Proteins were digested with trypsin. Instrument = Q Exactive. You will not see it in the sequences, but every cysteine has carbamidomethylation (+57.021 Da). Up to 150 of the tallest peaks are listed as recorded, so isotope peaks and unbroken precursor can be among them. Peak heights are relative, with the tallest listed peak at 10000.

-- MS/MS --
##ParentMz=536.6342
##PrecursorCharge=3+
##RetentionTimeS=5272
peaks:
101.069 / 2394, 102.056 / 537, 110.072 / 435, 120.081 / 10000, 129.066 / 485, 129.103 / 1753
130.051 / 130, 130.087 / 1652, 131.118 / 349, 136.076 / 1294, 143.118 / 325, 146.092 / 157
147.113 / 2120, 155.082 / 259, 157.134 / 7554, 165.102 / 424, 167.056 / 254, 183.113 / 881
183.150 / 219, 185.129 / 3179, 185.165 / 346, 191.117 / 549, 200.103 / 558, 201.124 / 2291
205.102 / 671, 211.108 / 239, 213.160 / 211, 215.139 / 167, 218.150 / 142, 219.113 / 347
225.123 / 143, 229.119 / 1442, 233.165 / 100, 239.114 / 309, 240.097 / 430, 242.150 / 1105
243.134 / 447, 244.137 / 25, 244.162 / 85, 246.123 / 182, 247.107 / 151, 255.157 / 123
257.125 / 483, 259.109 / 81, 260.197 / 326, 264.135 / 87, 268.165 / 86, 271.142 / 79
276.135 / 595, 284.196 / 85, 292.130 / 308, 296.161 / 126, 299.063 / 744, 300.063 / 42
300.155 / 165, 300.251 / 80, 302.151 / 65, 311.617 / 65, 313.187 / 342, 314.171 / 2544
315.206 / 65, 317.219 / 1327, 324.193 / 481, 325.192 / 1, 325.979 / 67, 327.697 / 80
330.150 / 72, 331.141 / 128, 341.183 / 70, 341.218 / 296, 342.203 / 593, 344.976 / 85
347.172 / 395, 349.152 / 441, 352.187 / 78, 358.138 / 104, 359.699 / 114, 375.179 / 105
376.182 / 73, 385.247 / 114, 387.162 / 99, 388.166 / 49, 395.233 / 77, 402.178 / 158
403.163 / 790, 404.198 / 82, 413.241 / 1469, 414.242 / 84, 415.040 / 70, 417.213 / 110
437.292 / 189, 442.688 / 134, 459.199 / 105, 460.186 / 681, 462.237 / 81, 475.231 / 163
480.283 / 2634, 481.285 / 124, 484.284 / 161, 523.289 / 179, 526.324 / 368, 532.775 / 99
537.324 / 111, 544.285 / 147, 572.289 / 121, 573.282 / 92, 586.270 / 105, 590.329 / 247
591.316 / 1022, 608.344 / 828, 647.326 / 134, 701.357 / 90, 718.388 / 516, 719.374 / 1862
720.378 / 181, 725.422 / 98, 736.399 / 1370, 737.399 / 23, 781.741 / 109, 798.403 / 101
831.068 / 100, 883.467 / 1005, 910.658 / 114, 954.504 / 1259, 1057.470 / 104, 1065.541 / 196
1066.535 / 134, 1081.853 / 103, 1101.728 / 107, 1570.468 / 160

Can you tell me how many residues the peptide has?
Its length is 14 residues.

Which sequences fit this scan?
1) AIEVLQAFQQYGIK [0.99]

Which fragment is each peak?
imm. E 102.06, imm. F 120.08, y1-18 129.10, y1-17 130.09, imm. Y 136.08, y1 147.11, a2 157.13, b2 185.13, int VL-28 185.17, int AF-28 191.12, int QA 200.10, int EV-28 201.12, int EV-18 211.11, int VL 213.16, int IE-28 215.14, int AF 219.11, int IE-18 225.12, int EV 229.12, int LQ 242.15, int IE 243.13, int IE iso1 244.14, int QQ 257.13, y2 260.20, int QY-28 264.14, int FQ 276.14, int QY 292.13, b3-18 296.16, int LQA 313.19, b3 314.17, y3 317.22, int IEV-18 324.19, int VLQ 341.22, int IEV 342.20, int QAF 347.17, int QYG 349.15, a4 385.25, b4-18 395.23, b4 413.24, b4 iso1 414.24, int QYGI 462.24, int QAFQ 475.23, y4 480.28, y4 iso1 481.29, b5 526.32, y5-17 591.32, y5 608.34, y6-17 719.37, y6-17 iso1 720.38, b7 725.42, y6 736.40, y6 iso1 737.40, y7 883.47, y8 954.50, y9-17 1065.54, y9-17 iso1 1066.54

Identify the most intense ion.
Identity of m/z 120.081: imm. F - the immonium ion of phenylalanine.